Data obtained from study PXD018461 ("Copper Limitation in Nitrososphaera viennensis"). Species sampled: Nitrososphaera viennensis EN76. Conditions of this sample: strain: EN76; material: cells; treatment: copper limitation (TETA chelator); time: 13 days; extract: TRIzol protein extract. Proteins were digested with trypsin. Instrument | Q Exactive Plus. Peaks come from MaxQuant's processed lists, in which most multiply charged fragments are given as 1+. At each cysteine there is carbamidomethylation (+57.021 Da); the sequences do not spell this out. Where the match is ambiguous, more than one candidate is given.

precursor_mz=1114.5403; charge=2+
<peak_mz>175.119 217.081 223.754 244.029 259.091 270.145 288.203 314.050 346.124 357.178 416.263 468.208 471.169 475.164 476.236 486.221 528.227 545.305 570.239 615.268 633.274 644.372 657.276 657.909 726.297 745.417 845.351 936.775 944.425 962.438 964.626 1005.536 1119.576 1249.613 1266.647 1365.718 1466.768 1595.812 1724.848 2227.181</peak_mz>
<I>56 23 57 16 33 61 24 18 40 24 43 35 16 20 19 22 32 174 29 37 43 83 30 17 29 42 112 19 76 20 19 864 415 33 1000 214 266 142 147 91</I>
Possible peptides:
1. SSLSEEETVFNPYTVEQLR (0.99)
Modifications: none
Formula: C97H150N24O36
Monoisotopic mass: 2227.0645 Da
Precursor error: +0.7 ppm
Cleavages seen: 13 of 18
Taxon: Nitrososphaera viennensis
Observed mass: 2227.066 Da
Ions assigned: 175.119: y1, 288.203: y2, 416.263: y3, 545.305: y4, 644.372: y5, 745.417: y6, 1005.536: y8, 1119.576: y9, 1266.647: y10, 1365.718: y11, 1466.768: y12, 1595.812: y13, 1724.848: y14, 633.274: b6, 962.438: b9, 1249.613: y10-NH3, 270.145: b3-H2O, 357.178: b4-H2O, 486.221: b5-H2O, 615.268: b6-H2O, 845.351: b8-H2O, 944.425: b9-H2O, 217.081: internal-SE, 259.091: internal-EE, 346.124: internal-SEE, 475.164: internal-SEEE